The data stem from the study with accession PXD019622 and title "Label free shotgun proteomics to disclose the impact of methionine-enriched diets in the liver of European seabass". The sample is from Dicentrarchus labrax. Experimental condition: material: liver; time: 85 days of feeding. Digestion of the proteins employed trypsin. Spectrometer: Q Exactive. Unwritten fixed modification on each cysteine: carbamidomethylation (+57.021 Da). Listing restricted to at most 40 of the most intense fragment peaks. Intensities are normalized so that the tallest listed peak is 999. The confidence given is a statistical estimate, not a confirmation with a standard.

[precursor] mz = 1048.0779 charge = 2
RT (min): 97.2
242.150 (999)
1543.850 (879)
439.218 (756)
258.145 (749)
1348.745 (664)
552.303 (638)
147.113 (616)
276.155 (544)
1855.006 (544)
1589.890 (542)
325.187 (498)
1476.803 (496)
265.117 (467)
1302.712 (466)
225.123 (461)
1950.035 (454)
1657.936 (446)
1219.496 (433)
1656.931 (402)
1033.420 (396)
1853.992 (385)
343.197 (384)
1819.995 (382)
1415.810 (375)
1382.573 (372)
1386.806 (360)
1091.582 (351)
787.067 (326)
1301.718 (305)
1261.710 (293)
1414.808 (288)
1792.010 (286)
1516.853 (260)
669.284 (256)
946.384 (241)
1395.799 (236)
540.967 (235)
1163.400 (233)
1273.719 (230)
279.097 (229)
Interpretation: IQTYLQSTRPIIELYEK
Assignment confidence: very high, 99%
Other possibilities: none found
Chemical formula: C96H155N23O29; Precursor error: +2.5 ppm; Share of listed intensity explained: 79%; Bond coverage: 13 of 16; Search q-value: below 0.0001; Measured neutral mass: 2094.141 Da; Order not shown by the fragments: I1-Q2, T8-R9, P10-I11
Explained peaks:
242.15: b2
1543.85: b13
439.22: y3
258.15: y2-H2O
1348.75: y11
552.30: y4
147.11: y1
276.16: y2
1855.01: y15 isotope
1589.89: y13
325.19: b3-H2O
1476.80: y12
265.12: internal TY
1302.71: b11 isotope
225.12: b2-NH3
1657.94: b14 isotope
1656.93: b14
1853.99: y15
343.20: b3
1820.00: b15
1415.81: b12 isotope
1386.81: a12
1091.58: b9
1301.72: b11
1261.71: y10
1414.81: b12
1792.01: a15
1273.72: a11